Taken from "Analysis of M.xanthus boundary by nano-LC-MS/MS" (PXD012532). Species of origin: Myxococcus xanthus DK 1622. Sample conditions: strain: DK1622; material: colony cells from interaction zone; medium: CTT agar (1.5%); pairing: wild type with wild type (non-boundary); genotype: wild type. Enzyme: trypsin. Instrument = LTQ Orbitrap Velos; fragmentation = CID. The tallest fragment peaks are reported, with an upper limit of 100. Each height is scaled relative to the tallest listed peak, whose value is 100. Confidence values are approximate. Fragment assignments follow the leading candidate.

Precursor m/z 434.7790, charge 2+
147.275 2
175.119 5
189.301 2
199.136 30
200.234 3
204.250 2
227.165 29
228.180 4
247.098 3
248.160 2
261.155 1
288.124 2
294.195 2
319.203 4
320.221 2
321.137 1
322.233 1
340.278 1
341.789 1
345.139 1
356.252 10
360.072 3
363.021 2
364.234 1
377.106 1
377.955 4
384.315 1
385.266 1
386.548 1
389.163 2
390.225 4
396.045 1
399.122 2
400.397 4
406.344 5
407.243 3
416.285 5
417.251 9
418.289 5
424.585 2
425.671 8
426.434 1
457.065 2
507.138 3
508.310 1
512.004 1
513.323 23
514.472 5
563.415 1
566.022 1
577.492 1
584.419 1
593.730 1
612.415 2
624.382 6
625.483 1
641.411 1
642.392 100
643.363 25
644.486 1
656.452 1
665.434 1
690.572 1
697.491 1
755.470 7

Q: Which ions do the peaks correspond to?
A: 642.392 [y6]; 513.323 [y5]; 755.470 [y7]; 624.382 [y6-H2O]; 416.285 [y4]; 665.434 [b6]

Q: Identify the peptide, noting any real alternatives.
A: IIEPVLGK
ID confidence: 99%

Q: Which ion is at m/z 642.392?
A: Assignment for m/z 642.392: y6, i.e. the last 6 residues (EPVLGK), charge 1+.